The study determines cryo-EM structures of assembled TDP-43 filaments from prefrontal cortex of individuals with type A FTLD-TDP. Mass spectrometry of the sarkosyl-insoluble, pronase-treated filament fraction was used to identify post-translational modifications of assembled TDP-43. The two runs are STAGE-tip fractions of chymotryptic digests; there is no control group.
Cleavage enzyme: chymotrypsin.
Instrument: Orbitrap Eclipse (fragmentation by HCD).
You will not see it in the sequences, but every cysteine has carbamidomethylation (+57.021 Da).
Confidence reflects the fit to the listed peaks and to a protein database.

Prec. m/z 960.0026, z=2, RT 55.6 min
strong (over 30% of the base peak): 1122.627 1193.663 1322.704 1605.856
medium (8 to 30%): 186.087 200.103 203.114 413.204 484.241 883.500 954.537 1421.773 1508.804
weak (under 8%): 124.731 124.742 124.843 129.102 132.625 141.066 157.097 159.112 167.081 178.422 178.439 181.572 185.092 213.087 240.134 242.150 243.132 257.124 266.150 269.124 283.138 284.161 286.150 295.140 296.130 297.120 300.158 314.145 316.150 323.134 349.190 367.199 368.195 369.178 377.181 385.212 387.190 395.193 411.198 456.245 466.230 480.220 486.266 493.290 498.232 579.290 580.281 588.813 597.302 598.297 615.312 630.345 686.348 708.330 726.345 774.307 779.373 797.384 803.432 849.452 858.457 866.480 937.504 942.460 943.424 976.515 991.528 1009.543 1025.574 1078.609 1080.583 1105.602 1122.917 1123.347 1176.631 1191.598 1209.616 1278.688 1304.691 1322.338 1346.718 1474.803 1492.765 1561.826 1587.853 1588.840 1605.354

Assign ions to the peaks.
630.345 y6, 883.500 y8 +PR, 954.537 y9 +A, 1025.574 y10 +A, 1122.627 y11 +P, 1193.663 y12 +A, 1322.704 y13 +E, 1421.773 y14 +V, 1508.804 y15 +S, 1605.856 y16 +P, 803.432 y16(2+), 186.087 b3 +GGA, 314.145 b4 +Q, 411.198 b5 +P, 498.232 b6 +S, 597.302 b7 +V, 726.345 b8 +E, 797.384 b9 +A, 242.150 y2-18, 243.132 y2-17, 866.480 y8-17, 937.504 y9-17, 1105.602 y11-17, 1176.631 y12-17, 1304.691 y13-18, 1587.853 y16-18, 1588.840 y16-17, 858.457 y17-18(2+), 297.120 b4-17, 480.220 b6-18, 579.290 b7-18, 708.330 b8-18, 779.373 b9-18, 286.150 a4, 157.097 int(PS-28), 167.081 int(PS-18), 185.092 int(PS), 200.103 int(AQ), 240.134 int(APA), 257.124 int(GAQ), 266.150 int(PSV-18), 284.161 int(PSV), 300.158 int(VEA), 316.150 int(SVE), 369.178 int(EAPA), 413.204 int(PSVE), 484.241 int(PSVEA), 493.290 int(PAAPR)

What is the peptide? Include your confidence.
- GGAQPSVEAPAAPRPTATQL (confidence 99%)

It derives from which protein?
Mitochondrial glutamate carrier 1 (SLC25A22, Q9H936), residues 154 to 173.

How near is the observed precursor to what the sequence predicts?
Taking 960.0027 as the calculated m/z, the error equals -0.1 ppm.

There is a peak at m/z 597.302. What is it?
m/z: 597.302 | Ion: b7 | Description: the first 7 residues (GGAQPSV), charge 1+